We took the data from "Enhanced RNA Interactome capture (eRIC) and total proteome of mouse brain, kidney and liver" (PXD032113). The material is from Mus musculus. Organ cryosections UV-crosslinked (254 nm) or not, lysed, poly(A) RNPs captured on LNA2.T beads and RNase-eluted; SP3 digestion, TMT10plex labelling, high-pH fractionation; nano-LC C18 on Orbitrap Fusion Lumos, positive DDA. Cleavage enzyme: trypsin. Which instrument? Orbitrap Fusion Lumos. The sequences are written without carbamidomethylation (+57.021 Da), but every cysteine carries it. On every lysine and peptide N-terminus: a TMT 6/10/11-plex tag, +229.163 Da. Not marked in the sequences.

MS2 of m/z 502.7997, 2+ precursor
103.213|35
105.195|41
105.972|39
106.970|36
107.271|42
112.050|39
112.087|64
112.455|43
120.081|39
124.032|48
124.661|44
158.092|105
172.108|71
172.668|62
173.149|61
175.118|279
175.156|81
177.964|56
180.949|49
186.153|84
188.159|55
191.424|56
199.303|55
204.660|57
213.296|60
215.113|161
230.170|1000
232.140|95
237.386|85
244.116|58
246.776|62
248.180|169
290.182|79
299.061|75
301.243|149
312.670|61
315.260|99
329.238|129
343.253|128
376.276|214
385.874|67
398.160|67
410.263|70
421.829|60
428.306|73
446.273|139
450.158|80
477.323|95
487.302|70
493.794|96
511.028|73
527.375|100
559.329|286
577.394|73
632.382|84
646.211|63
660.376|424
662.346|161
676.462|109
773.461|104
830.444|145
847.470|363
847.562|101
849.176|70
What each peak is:
| m/z | ion |
|---|---|
| 175.118 | y1 +R |
| 232.140 | y2 +G |
| 446.273 | y4 +TL |
| 662.346 | y6 +SE |
| 343.253 | b1 +L |
| 559.329 | b3 +SE |
| 660.376 | b4 +T |
| 773.461 | b5 +L |
| 158.092 | y1-NH3 |
| 215.113 | y2-NH3 |
| 315.260 | a1 |
| 632.382 | a4 |
| 493.794 | parent-H2O^2 |
| 112.087 | Imm-R-NH3 |
| 230.170 | tag ion |
Best match: LSETLGR
Estimated probability: 0.85
Elemental formula: C40[13C]4H78N11[15N]O14
Monoisotopic mass: 1003.5865 Da
Precursor mass error: -1.6 ppm
Matched intensity: 45%
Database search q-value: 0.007